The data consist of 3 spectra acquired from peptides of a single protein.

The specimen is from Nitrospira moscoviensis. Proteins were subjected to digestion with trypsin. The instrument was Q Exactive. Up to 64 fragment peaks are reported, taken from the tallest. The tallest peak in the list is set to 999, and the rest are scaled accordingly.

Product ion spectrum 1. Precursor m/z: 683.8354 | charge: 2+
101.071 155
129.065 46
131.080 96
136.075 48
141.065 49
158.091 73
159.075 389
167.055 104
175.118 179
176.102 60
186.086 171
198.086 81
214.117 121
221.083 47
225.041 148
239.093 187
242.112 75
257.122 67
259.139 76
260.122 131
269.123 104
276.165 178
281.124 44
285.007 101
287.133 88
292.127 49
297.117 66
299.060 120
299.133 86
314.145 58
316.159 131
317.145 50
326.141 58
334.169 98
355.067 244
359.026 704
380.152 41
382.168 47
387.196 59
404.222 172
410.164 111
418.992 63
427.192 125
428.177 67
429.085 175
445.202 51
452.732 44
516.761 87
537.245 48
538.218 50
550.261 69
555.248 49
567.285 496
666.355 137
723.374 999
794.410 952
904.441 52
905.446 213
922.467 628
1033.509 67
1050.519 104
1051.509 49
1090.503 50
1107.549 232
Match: TGTGQQAGVYQTR
Assignment confidence: confident
Lower-ranked matches: none found
Fragment assignments: 175.118 y1 +R, 276.165 y2 +T, 404.222 y3 +Q, 567.285 y4 +Y, 666.355 y5 +V, 723.374 y6 +G, 794.410 y7 +A, 922.467 y8 +Q, 1050.519 y9 +Q, 1107.549 y10 +G, 159.075 b2 +TG, 260.122 b3 +T, 317.145 b4 +G, 445.202 b5 +Q, 158.091 y1-NH3, 259.139 y2-NH3, 387.196 y3-NH3, 550.261 y4-NH3, 905.446 y8-NH3, 452.732 y8-H2O^2+, 516.761 y9-H2O^2+, 141.065 b2-H2O, 242.112 b3-H2O, 299.133 b4-H2O, 427.192 b5-H2O, 428.177 b5-NH3, 555.248 b6-H2O, 131.080 a2, 129.065 int. AG, 186.086 int. GQ, 257.122 int. QQ, 269.123 int. TGQ-H2O, 287.133 int. TGQ, 292.127 int. YQ, 314.145 int. GQQ, 101.071 Q immonium, 136.075 Y immonium

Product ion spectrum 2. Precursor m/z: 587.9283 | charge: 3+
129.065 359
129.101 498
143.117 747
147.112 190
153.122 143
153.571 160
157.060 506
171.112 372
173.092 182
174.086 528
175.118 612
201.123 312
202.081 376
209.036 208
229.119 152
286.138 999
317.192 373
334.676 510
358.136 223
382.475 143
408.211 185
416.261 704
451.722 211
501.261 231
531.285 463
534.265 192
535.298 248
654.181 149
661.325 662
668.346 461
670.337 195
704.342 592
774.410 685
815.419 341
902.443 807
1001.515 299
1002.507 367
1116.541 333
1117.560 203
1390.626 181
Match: NSSDNQDVSFHDLGAR
Assignment confidence: confident
Lower-ranked matches: none found
Fragment assignments: 175.118 y1 +R, 416.261 y4 +LGA, 531.285 y5 +D, 668.346 y6 +H, 334.676 y6^2+, 815.419 y7 +F, 408.211 y7^2+, 902.443 y8 +S, 451.722 y8^2+, 1001.515 y9 +V, 501.261 y9^2+, 1116.541 y10 +D, 202.081 b2 +NS, 174.086 a2, 129.065 int. GA, 201.123 int. DL-CO, 229.119 int. DL, 358.136 int. DNQ
Likely also present: AVDLIQTDAAR, charge 2, m/z 586.81; its peaks: 171.112 b2, 286.138 b3, 317.192 y3, 661.325 y6, 774.410 y7

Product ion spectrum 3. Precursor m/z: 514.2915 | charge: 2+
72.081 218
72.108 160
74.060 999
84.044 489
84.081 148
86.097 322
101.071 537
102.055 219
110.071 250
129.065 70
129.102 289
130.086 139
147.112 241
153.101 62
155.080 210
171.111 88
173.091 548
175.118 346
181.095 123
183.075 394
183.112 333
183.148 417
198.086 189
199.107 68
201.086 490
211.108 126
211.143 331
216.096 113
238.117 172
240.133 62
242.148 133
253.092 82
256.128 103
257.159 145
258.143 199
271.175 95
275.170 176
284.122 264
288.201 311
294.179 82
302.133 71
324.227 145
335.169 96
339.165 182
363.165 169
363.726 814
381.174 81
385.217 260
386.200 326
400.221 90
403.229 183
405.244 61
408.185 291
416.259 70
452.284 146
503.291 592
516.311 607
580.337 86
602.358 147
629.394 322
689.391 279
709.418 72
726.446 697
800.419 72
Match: EATPLLQQK
Assignment confidence: confident
Lower-ranked matches: none found
Fragment assignments: 147.112 y1 +K, 275.170 y2 +Q, 403.229 y3 +Q, 516.311 y4 +L, 629.394 y5 +L, 726.446 y6 +P, 363.726 y6^2+, 201.086 b2 +EA, 302.133 b3 +T, 129.102 y1-H2O, 130.086 y1-NH3, 257.159 y2-H2O, 258.143 y2-NH3, 385.217 y3-H2O, 386.200 y3-NH3, 709.418 y6-NH3, 405.244 y7-H2O^2+, 183.075 b2-H2O, 284.122 b3-H2O, 381.174 b4-H2O, 102.055 a1, 173.091 a2, 324.227 int. PLL, 452.284 int. PLLQ, 74.060 T immonium, 84.044 E-H2O immonium, 84.081 K-NH3 immonium, 86.097 L/I immonium, 101.071 Q immonium

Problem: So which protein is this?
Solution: Putative Lipoprotein, TraT related (NITMOv2_4833, A0A0K2GJT5).

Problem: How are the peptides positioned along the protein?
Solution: NSSDNQDVSFHDLGAR (48-63), TGTGQQAGVYQTR (193-205), EATPLLQQK (219-227).

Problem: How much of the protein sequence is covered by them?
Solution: Residues covered: 38; residues in the protein: 236; coverage: 16%.